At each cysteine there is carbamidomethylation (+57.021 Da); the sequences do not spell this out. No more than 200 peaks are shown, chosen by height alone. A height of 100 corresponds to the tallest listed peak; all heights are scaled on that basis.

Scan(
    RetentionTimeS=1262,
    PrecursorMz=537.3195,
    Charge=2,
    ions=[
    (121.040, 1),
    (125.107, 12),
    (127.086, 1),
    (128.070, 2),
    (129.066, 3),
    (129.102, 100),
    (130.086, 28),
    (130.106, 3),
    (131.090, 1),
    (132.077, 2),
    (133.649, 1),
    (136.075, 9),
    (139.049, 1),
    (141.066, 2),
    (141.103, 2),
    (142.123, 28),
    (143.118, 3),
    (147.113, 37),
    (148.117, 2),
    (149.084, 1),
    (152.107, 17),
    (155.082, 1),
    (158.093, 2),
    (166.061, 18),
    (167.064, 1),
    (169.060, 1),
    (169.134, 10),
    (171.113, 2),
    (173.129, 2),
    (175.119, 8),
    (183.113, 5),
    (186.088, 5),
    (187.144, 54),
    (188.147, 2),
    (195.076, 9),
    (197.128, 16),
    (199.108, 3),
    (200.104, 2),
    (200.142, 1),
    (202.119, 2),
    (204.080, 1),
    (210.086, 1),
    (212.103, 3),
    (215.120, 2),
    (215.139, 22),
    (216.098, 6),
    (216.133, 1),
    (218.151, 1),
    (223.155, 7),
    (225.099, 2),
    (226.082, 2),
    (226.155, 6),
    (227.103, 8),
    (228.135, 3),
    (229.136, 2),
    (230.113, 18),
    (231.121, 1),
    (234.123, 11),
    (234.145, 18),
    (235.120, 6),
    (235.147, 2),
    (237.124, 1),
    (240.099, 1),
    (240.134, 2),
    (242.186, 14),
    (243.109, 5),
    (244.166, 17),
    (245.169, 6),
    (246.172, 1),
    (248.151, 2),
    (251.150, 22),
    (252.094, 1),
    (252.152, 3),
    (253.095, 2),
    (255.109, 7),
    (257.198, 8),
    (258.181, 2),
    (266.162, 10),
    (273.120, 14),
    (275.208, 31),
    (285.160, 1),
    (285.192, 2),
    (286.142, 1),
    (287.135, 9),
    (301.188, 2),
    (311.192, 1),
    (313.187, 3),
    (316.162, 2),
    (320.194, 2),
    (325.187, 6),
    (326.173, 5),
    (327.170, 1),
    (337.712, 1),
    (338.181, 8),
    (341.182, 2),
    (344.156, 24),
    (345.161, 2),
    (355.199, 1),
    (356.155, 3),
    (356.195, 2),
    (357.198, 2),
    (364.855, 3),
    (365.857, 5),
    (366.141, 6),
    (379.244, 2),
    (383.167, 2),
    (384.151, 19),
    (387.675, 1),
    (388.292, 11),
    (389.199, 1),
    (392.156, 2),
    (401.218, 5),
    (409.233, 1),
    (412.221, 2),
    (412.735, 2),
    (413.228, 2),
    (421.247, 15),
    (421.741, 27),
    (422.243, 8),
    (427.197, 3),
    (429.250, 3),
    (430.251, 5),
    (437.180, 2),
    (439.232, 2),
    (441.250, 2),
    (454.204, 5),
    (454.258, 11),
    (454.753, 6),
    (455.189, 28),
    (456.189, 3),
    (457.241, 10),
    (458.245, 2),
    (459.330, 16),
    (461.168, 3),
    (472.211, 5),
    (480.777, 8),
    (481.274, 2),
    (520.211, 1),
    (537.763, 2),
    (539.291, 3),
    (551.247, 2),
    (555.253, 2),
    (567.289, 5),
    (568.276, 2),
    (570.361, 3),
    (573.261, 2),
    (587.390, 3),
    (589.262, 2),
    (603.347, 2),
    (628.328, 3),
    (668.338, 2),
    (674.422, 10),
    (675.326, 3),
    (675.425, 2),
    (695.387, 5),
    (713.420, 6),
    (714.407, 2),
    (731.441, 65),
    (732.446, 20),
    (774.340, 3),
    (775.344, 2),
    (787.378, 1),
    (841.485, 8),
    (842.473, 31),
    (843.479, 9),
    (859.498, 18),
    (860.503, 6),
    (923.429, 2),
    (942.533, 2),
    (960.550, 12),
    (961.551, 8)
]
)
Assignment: LTQGSQALKK (confident)
Modified residues: none; Formula: C46H84N14O15; Theoretical neutral mass: 1072.6241 Da; Mass error: +0.4 ppm; Intensity explained: 58%; Taxon: Treponema denticola; Stretches of unproven order: none
Identified fragments: 129.102 = y1-H2O | 130.086 = y1-NH3 | 130.106 = y1-H2O isotope | 131.090 = y1-NH3 isotope | 147.113 = y1 | 148.117 = y1 isotope | 158.093 = int(QG-CO) | 186.088 = int(QG) | 187.144 = a2 | 188.147 = a2 isotope | 197.128 = b2-H2O | 200.104 = int(QA) | 202.119 = int(TQ-CO) | 212.103 = int(TQ-H2O) | 215.139 = b2 | 216.098 = int(SQ) | 230.113 = int(TQ) | 242.186 = int(LK) | 255.109 = int(QGS-H2O) | 257.198 = y2-H2O | 258.181 = y2-NH3 | 273.120 = int(QGS) | 275.208 = y2 | 287.135 = int(TQG) | 313.187 = int(QAL) | 325.187 = b3-H2O | 326.173 = b3-NH3 | 337.712 = y6++ | 344.156 = int(GSQA) | 345.161 = int(GSQA) isotope | 388.292 = y3 | 421.247 = y8-H2O++ | 421.741 = y8-NH3++ | 422.243 = y8-NH3++ isotope | 430.251 = y8++ | 459.330 = y4 | 480.777 = y9++ | 570.361 = y5-NH3 | 587.390 = y5 | 668.338 = b7-H2O | 674.422 = y6 | 675.425 = y6 isotope | 731.441 = y7 | 732.446 = y7 isotope | 841.485 = y8-H2O | 842.473 = y8-NH3 | 843.479 = y8-NH3 isotope | 859.498 = y8 | 860.503 = y8 isotope | 942.533 = y9-H2O | 960.550 = y9 | 961.551 = y9 isotope

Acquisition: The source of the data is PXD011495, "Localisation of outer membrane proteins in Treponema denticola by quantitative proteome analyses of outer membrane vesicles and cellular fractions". Sample from Treponema denticola ATCC 35405. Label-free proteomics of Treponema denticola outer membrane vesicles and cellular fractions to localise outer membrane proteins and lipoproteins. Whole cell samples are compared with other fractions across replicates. Recorded for this sample: strain: ATCC 35405. Digest: trypsin. Source instrument: Q Exactive.